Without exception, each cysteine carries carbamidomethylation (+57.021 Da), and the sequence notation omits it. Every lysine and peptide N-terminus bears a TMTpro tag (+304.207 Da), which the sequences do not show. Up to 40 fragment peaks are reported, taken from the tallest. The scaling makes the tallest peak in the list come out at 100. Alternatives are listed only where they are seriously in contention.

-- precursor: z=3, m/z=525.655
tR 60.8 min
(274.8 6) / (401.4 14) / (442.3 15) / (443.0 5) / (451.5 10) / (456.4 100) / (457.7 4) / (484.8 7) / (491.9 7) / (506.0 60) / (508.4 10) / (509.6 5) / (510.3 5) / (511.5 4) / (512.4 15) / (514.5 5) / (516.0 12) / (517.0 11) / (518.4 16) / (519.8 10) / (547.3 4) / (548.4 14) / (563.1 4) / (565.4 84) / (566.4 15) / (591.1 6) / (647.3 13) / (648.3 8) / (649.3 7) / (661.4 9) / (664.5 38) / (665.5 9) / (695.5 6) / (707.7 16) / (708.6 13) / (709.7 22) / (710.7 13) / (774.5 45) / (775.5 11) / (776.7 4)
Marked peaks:
451.5  y1 +K
508.4  y2 +G
565.4  y3 +G
664.5  y4 +V
401.4  y5++ +H
661.4  b3 +IEN
774.5  b4 +I
456.4  b5++ +H
506.0  b6++ +V
563.1  b8++ +GG
548.4  y3-NH3
519.8  prec-H2O+++
566.4  y3 iso1
665.5  y4 iso1
775.5  b4 iso1
Proposed sequence: IENIHVGGK, probability 99%
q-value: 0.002
Protein: AP-3 complex subunit beta (Ap3b1, A0ABK0LIE5)
Residues: 916-924
Organism: Rattus norvegicus
Stretches of unproven order: I1-N3

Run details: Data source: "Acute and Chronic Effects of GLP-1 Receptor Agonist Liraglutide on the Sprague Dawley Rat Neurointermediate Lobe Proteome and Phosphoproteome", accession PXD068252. Sample organism: Rattus norvegicus. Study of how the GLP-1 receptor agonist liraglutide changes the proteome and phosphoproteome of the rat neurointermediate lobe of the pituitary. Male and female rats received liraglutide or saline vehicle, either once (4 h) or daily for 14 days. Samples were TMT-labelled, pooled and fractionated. Recorded for this sample: material: neurointermediate lobe of pituitary; strain: Sprague Dawley; fraction: 12. Enzyme: trypsin. Fragmentation: CID; instrument: Orbitrap Fusion Lumos. MS2 resolution: low (0.5 m/z tolerance).